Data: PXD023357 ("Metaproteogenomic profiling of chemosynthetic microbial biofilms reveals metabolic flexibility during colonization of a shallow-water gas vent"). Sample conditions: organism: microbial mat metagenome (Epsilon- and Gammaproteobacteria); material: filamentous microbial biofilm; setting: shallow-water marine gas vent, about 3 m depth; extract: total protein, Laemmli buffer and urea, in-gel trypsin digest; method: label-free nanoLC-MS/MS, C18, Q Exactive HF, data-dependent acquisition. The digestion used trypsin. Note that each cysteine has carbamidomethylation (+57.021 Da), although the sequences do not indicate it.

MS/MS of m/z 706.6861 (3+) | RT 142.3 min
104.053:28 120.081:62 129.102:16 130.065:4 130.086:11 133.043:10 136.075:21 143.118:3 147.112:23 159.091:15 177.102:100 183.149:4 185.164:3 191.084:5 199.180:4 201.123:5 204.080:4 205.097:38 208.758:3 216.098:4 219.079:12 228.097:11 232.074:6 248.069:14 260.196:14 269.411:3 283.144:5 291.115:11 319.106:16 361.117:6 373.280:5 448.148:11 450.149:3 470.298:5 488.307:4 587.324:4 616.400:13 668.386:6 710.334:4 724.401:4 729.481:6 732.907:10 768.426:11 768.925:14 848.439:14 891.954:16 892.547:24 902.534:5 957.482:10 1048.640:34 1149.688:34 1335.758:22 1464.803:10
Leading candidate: not identified
Neutral mass: 2117.036 Da